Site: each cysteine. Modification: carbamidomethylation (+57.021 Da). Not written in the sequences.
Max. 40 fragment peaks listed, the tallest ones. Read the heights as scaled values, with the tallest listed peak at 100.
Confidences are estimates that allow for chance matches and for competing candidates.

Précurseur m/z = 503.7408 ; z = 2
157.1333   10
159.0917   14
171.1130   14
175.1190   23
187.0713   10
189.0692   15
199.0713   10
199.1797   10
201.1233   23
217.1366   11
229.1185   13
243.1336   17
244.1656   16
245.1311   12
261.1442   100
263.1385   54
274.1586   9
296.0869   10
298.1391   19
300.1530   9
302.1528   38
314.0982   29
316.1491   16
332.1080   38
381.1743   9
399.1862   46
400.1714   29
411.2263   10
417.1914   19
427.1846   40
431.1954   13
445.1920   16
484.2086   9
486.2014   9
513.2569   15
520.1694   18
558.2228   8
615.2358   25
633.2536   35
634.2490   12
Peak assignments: 199.07 b2-H2O, 243.13 y2-H2O, 261.14 y2, 298.14 int SDI-H2O, 302.15 int IMG, 314.10 b3-H2O, 316.15 int SDI, 332.11 b3, 427.18 b4-H2O, 445.19 b4, 558.22 b5-H2O, 615.24 b6-H2O, 633.25 b6
Peptide call: ESDIMGIIE 99%
Modifications: none; Molecular formula: C42H71N9O17S; Monoisotopic mass: 1005.4689 Da; Explained intensity: 47%; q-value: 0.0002; Protein: Co-chaperonin GroES (groES, Q5LV16); Protein positions: 87-95; Organism: Ruegeria pomeroyi; Measured neutral mass: 1005.467 Da

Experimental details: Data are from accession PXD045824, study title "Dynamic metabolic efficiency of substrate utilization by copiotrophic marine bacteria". Species in the dataset: Alteromonas macleodii and Ruegeria pomeroyi DSS-3. Conditions of this sample: strain: DSS-3; material: cells; medium: glucose + acetate. The proteins underwent trypsin digestion. Mass spectrometer: Orbitrap Fusion.